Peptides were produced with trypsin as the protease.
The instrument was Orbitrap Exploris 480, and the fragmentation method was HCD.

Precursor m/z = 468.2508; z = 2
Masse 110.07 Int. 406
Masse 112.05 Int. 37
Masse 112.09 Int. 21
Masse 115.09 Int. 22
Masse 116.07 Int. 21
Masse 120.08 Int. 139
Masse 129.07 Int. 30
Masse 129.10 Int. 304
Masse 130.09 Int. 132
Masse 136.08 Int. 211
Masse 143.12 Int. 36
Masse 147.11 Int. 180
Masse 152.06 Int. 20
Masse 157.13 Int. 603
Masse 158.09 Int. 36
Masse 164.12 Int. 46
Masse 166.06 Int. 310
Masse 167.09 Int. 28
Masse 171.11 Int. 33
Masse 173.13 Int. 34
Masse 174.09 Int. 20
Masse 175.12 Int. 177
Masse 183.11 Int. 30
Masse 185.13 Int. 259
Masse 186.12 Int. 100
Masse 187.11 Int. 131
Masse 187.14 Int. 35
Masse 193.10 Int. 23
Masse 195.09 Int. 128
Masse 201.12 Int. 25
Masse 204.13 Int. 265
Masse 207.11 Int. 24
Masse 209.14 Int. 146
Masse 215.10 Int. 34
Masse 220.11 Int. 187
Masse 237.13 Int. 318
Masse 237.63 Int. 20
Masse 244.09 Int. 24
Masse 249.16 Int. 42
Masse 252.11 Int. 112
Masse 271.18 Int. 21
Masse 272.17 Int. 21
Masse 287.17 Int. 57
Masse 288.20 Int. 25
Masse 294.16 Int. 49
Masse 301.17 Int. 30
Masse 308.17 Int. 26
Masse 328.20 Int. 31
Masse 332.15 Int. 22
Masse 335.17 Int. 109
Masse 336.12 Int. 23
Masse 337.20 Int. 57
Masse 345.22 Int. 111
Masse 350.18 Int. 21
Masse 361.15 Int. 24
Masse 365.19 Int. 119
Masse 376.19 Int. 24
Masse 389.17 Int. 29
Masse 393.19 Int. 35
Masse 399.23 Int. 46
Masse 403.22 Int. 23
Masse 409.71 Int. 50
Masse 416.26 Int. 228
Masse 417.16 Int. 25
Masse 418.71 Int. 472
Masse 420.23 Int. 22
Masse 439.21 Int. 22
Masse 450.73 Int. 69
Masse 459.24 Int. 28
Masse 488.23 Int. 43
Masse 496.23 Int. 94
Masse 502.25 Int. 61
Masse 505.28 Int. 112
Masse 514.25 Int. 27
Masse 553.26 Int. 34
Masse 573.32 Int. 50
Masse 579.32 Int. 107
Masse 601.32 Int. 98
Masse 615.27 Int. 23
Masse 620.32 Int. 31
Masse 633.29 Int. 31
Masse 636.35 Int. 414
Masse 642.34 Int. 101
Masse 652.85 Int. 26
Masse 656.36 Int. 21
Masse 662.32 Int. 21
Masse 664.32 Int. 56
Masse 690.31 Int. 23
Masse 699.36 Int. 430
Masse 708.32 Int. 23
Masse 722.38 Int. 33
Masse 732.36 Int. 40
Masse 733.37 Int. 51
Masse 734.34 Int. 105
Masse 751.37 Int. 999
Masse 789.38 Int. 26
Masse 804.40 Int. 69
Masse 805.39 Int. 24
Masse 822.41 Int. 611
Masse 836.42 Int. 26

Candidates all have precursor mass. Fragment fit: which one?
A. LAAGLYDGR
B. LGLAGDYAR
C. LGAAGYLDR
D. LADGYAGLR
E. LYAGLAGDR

Answer: D, LADGYAGLR. Series b and y, matched ions: 5 for A, 3 for B, 3 for C, 10 for D and 2 for E.

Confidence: high, 99%
Annotated peaks:
* 175.12 = y1
* 288.20 = y2
* 345.22 = y3
* 416.26 = y4
* 579.32 = y5
* 636.35 = y6
* 751.37 = y7
* 376.19 = y7++
* 822.41 = y8
* 185.13 = b2
* 158.09 = y1-NH3
* 271.18 = y2-NH3
* 328.20 = y3-NH3
* 399.23 = y4-NH3
* 733.37 = y7-H2O
* 734.34 = y7-NH3
* 804.40 = y8-H2O
* 805.39 = y8-NH3
* 157.13 = a2
* 459.24 = p-H2O++
* 129.07 = int(AG)
* 143.12 = int(GL-CO)
* 171.11 = int(GL)
* 244.09 = int(ADG)
* 336.12 = int(DGY)
* 112.09 = Imm-R-NH3
* 136.08 = Imm-Y